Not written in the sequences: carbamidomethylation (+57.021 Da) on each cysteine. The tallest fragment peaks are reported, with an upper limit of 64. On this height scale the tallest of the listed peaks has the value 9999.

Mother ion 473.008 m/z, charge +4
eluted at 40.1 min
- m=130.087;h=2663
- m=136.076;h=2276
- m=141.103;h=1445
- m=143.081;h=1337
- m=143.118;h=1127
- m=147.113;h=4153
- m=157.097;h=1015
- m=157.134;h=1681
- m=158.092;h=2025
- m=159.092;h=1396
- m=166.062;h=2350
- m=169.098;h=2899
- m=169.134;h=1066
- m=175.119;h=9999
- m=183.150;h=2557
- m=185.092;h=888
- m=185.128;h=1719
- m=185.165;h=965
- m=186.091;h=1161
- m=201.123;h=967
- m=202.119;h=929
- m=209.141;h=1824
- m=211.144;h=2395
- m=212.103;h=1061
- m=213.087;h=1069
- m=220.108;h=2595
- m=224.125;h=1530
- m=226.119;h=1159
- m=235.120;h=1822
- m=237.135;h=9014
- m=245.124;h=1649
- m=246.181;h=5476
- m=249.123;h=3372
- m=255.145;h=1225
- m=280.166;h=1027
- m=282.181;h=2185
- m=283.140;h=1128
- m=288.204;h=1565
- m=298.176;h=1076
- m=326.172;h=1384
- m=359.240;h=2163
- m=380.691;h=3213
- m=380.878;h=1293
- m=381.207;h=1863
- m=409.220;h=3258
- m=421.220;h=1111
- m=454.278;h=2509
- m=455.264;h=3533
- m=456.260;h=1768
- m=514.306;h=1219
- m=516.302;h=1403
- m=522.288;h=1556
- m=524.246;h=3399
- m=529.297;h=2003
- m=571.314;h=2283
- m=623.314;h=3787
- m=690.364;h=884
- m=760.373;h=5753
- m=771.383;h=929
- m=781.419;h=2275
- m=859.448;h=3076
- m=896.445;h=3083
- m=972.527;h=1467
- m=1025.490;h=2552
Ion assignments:
175.119: y1+
237.135: b2+
760.373: y6+
623.314: y5+
524.246: y4+
409.220: y3+
380.691: y6++
859.448: y7+
136.076: imm Y
282.181: int PAL
158.092: y1-NH3+
209.141: a2+
522.288: y9++
972.527: y8+
380.878: y10+++
226.119: int GPA
283.140: int GGPA
421.220: b4+
298.176: int PSL
212.103: int GGP
280.166: int PSL-H2O
Proposed sequence: VHPSLTGGPALVHVDAYR (confident, 99%)
Matched intensity: 42%
Bonds covered: 11 of 17
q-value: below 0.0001
Measured neutral mass: 1888.003 Da
Stretches of unproven order: V1-H2, P3-S4, L5-G8, A16-Y17

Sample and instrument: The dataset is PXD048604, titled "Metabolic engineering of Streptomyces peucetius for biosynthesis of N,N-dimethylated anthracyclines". Source organism: Streptomyces peucetius subsp. caesius. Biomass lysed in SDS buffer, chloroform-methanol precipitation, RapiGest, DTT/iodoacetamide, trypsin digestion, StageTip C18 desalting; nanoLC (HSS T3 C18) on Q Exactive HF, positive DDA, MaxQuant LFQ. The peptides come from proteins digested with trypsin. Setup: Q Exactive HF, HCD.